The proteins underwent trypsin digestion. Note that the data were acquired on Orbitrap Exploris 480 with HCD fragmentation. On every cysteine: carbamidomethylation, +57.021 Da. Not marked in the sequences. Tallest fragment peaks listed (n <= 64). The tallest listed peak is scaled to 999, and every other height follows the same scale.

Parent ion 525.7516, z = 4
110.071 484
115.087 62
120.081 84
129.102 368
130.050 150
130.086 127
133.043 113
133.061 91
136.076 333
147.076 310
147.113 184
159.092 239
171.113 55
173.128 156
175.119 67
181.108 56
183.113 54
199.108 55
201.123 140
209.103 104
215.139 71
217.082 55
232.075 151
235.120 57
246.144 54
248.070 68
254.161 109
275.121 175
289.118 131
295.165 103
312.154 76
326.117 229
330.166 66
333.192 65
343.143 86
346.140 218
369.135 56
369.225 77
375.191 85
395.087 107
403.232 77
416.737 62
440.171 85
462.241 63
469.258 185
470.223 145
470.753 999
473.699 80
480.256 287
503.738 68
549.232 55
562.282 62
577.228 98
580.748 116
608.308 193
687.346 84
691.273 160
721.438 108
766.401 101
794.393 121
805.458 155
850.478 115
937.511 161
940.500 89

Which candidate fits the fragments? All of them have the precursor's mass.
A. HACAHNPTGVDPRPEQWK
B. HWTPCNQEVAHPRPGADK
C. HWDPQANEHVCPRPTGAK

A fits best.

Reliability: 0.99
Peaks accounted for:
| m/z | ion |
|---|---|
| 110.071 | imm(H) |
| 129.102 | y1-H2O |
| 130.086 | y1-NH3 |
| 133.043 | imm(C(cam)) |
| 147.113 | y1 |
| 159.092 | imm(W) |
| 181.108 | a2 |
| 209.103 | b2 |
| 289.118 | b5^2+ |
| 312.154 | internal VDP |
| 333.192 | y2 |
| 346.140 | b6^2+ |
| 369.135 | b3 |
| 440.171 | b4 |
| 462.241 | y7-NH3^2+ |
| 470.223 | internal PTGVD |
| 470.753 | y7^2+ |
| 473.699 | b9^2+ |
| 480.256 | internal PRPE |
| 549.232 | a5 |
| 577.228 | b5 |
| 580.748 | b11^2+ |
| 687.346 | y5 |
| 691.273 | b6 |
| 794.393 | internal PRPEQW |
| 940.500 | y7 |